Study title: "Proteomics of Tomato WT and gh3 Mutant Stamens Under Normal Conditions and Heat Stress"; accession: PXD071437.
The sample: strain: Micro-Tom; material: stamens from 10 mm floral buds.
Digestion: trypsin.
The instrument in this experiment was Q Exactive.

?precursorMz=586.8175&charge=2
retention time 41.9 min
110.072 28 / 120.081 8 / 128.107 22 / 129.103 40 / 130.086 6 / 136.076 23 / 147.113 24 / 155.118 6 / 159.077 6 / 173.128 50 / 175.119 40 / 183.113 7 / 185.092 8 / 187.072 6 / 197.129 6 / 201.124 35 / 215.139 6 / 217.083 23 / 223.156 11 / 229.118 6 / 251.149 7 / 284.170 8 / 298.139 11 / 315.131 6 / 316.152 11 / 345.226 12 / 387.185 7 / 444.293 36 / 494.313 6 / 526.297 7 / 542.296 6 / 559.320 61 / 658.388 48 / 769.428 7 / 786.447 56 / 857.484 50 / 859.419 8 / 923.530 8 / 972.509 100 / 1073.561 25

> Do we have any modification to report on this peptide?
None.

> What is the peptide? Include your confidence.
1. VTDAQVDVAVR | 99%

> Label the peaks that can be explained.
159.077 is int(DA-CO), 173.128 is a2, 175.119 is y1, 183.113 is b2-H2O, 187.072 is int(DA), 201.124 is b2, 217.083 is int(TD), 298.139 is b3-H2O, 315.131 is int(DAQ), 316.152 is b3, 345.226 is y3, 387.185 is b4, 444.293 is y4, 542.296 is y5-NH3, 559.320 is y5, 658.388 is y6, 769.428 is y7-NH3, 786.447 is y7, 857.484 is y8, 972.509 is y9, 1073.561 is y10

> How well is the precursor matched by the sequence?
Theoretical m/z 586.8171; mass error +0.6 ppm.

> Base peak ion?
That's y9 at m/z 972.509, in other words the last 9 residues (DAQVDVAVR), charge 1+.

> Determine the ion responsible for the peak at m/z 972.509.
Assignment for m/z 972.509: y9, i.e. the last 9 residues (DAQVDVAVR), charge 1+.